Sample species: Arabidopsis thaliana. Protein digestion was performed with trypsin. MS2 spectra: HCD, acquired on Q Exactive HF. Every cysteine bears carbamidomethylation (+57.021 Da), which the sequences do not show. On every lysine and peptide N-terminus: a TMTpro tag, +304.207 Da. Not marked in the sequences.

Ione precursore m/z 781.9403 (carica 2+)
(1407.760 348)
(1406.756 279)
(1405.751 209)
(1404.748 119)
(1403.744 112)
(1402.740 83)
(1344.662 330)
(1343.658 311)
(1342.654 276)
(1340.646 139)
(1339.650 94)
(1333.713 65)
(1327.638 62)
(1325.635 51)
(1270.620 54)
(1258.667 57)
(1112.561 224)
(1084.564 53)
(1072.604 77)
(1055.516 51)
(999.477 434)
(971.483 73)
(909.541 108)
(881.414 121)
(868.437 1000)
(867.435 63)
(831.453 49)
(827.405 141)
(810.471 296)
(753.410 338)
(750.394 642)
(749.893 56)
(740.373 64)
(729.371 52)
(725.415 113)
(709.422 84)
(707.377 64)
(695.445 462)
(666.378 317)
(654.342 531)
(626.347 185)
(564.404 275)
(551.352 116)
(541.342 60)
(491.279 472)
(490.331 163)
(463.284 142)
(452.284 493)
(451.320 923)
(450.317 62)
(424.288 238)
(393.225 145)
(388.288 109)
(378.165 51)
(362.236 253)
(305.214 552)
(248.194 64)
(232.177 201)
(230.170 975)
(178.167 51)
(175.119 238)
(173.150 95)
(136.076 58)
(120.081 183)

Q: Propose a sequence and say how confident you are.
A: {"GEYVDMIK": "very high"}

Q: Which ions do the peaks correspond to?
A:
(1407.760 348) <?>
(1406.756 279) <?>
(1405.751 209) <?>
(1404.748 119) <?>
(1403.744 112) <?>
(1402.740 83) <?>
(1344.662 330) <?>
(1343.658 311) <?>
(1342.654 276) <?>
(1340.646 139) <?>
(1339.650 94) <?>
(1333.713 65) <?>
(1327.638 62) <?>
(1325.635 51) <?>
(1270.620 54) <?>
(1258.667 57) <?>
(1112.561 224) <b7>
(1084.564 53) <a7>
(1072.604 77) <y6>
(1055.516 51) <?>
(999.477 434) <b6>
(971.483 73) <a6>
(909.541 108) <y5>
(881.414 121) <?>
(868.437 1000) <b5>
(867.435 63) <?>
(831.453 49) <?>
(827.405 141) <?>
(810.471 296) <y4>
(753.410 338) <b4>
(750.394 642) <?>
(749.893 56) <?>
(740.373 64) <?>
(729.371 52) <?>
(725.415 113) <a4>
(709.422 84) <?>
(707.377 64) <?>
(695.445 462) <y3>
(666.378 317) <?>
(654.342 531) <b3>
(626.347 185) <a3>
(564.404 275) <y2>
(551.352 116) <?>
(541.342 60) <?>
(491.279 472) <b2>
(490.331 163) <?>
(463.284 142) <a2>
(452.284 493) <?>
(451.320 923) <y1>
(450.317 62) <?>
(424.288 238) <?>
(393.225 145) <?>
(388.288 109) <?>
(378.165 51) <int. YVD>
(362.236 253) <b1>
(305.214 552) <tag ion>
(248.194 64) <?>
(232.177 201) <?>
(230.170 975) <?>
(178.167 51) <?>
(175.119 238) <?>
(173.150 95) <?>
(136.076 58) <imm. Y>
(120.081 183) <?>